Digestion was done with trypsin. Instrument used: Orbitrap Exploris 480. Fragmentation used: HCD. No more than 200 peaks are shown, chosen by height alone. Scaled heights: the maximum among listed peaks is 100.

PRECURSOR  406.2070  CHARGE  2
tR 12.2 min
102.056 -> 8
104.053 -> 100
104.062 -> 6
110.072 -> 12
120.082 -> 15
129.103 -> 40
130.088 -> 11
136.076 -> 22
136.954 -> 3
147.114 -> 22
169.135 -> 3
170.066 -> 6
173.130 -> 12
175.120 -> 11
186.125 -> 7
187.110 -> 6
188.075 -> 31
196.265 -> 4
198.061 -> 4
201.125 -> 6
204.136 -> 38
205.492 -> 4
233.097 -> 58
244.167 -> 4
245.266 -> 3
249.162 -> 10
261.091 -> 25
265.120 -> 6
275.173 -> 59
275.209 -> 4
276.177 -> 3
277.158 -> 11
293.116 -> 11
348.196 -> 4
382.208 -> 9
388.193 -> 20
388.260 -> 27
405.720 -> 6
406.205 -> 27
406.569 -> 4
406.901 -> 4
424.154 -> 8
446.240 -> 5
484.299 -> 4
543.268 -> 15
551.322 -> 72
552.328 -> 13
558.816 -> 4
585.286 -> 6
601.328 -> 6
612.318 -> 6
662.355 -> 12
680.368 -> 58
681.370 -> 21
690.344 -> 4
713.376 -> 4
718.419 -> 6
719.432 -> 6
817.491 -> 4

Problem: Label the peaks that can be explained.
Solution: 147.114 = y1 +K | 204.136 = y2 +G | 275.173 = y3 +A | 388.260 = y4 +L | 551.322 = y5 +Y | 680.368 = y6 +E | 261.091 = b2 +ME | 424.154 = b3 +Y | 129.103 = y1-H2O | 130.088 = y1-NH3 | 186.125 = y2-H2O | 187.110 = y2-NH3 | 662.355 = y6-H2O | 233.097 = a2 | 406.205 = precursor++ | 249.162 = int. YL-CO | 265.120 = int. EY-CO | 277.158 = int. YL | 293.116 = int. EY | 348.196 = int. YLA | 102.056 = imm. E | 104.053 = imm. M | 136.076 = imm. Y | 276.177 = y3 isotope | 552.328 = y5 isotope | 681.370 = y6 isotope

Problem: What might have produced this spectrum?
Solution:
1. MEYLAGK (confidence 0.99)

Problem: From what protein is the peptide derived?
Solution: tRNA uridine 5-carboxymethylaminomethyl modification enzyme MnmG (mnmG, A0A8S0XAH6), residues 1 to 7.